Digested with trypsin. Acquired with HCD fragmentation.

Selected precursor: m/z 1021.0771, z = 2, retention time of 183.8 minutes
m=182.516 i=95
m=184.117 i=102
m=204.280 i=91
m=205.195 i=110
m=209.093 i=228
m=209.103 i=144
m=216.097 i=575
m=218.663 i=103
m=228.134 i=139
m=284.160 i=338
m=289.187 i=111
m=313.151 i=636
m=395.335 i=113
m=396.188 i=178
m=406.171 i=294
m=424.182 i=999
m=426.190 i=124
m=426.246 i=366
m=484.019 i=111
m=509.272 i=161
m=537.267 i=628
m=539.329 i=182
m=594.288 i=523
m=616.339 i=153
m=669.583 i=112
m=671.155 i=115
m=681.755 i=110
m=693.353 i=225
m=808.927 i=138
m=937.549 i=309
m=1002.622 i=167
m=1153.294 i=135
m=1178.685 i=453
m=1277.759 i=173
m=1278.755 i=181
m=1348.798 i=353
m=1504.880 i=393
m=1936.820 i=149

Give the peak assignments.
{"289.19": "y3", "426.25": "y4", "539.33": "y5", "937.55": "y9", "1178.69": "y12", "1277.76": "y13", "1348.80": "y14", "1504.88": "y16", "209.09": "b2", "424.18": "b4", "537.27": "b5", "594.29": "b6", "693.35": "b7", "406.17": "b4-H2O", "396.19": "a4", "509.27": "a5", "209.10": "internal HA", "216.10": "internal SQ", "228.13": "internal GVA", "313.15": "internal PSQ", "1278.76": "y13 13C"}

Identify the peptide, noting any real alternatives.
[-17.0265]-QPSQIGVAVGAIGVELLHAAK
Certainty: very high, 99%

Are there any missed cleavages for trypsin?
The peptide contains none.